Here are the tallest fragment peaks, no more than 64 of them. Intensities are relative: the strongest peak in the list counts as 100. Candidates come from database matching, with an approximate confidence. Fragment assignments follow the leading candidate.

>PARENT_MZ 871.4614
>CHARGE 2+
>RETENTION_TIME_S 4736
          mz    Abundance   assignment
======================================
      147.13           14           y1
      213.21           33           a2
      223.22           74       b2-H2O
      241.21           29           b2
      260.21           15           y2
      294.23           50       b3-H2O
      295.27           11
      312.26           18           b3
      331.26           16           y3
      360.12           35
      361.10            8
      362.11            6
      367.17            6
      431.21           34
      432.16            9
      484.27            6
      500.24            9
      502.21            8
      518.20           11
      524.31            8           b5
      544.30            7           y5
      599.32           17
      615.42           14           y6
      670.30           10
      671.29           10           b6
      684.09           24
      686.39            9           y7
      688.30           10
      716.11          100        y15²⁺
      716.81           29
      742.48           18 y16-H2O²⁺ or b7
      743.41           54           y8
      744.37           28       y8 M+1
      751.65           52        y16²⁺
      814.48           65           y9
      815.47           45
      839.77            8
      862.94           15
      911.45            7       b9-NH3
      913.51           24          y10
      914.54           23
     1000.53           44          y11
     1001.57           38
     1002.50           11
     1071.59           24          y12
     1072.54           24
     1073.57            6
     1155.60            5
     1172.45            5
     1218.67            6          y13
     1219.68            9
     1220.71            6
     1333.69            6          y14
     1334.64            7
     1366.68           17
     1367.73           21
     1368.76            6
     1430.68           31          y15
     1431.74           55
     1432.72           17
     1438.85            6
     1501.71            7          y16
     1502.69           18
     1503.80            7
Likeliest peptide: [+26.0157]-ITAPDM[+15.9949]ASVAGAANVAIK
Est. probability: 0.65

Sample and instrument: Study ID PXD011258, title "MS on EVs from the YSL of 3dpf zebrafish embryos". In terms of species, the sample is from Danio rerio. Embryos dissociated with collagenase I; exosomes isolated from supernatant by ultracentrifugation; GFP-trap enrichment; nanoLC C18 100 min gradient on Orbitrap Fusion, HCD with ion trap MS2. The sample: material: extracellular vesicles. Protease: trypsin. The fragmentation method was HCD, and the measurements were made on LTQ Orbitrap. Fragment tolerance: 0.5 m/z.